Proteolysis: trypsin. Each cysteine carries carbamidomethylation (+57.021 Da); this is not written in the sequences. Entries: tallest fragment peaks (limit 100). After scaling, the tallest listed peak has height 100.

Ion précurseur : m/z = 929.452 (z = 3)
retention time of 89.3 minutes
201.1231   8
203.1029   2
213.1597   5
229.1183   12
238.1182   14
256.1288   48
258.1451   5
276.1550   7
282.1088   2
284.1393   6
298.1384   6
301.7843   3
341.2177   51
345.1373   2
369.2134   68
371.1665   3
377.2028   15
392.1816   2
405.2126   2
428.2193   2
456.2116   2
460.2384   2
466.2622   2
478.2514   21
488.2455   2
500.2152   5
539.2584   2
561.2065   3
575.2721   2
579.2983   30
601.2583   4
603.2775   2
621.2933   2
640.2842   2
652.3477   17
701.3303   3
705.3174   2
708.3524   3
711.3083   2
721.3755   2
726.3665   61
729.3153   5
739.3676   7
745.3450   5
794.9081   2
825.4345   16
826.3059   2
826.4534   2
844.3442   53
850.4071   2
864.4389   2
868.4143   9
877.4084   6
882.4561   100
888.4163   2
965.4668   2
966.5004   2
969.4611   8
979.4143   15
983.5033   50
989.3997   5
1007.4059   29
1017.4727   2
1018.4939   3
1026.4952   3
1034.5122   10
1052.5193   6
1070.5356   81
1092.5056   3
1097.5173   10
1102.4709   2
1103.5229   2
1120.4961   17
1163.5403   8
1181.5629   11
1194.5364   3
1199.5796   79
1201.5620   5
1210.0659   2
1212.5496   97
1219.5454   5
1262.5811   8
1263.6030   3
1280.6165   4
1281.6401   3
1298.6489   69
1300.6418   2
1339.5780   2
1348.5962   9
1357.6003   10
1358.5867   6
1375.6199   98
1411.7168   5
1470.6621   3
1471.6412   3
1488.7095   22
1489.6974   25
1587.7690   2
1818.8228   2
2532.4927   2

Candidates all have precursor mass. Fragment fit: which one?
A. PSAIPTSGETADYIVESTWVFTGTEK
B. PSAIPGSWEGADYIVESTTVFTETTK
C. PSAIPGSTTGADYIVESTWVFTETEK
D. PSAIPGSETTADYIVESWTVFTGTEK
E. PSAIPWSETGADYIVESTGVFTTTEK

The answer is E, PSAIPWSETGADYIVESTGVFTTTEK. How many b and y ions match? 5 for A, 7 for B, 5 for C, 7 for D and 25 for E.

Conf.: 99%
Labelled peaks:
201.1231  int VE-CO
203.1029  int TT
213.1597  int IV
229.1183  int VE
238.1182  b3-H2O
256.1288  b3
258.1451  y2-H2O
276.1550  y2
284.1393  int PW
341.2177  a4
345.1373  int TGAD
369.2134  b4
377.2028  y3
392.1816  int DYI
405.2126  int TGVF
460.2384  y4-H2O
466.2622  b5
478.2514  y4
500.2152  int PWSE
579.2983  y5
601.2583  int PWSET
652.3477  b6
708.3524  y6-H2O
721.3755  b7-H2O
726.3665  y6
739.3676  b7
825.4345  y7
850.4071  b8-H2O
864.4389  y8-H2O
868.4143  b8
882.4561  y8
969.4611  b9
983.5033  y9
1026.4952  b10
1052.5193  y10-H2O
1070.5356  y10
1097.5173  b11
1181.5629  y11-H2O
1194.5364  b12-H2O
1199.5796  y11
1212.5496  b12
1298.6489  y12
1357.6003  b13-H2O
1375.6199  b13
1411.7168  y13
1488.7095  b14
1587.7690  b15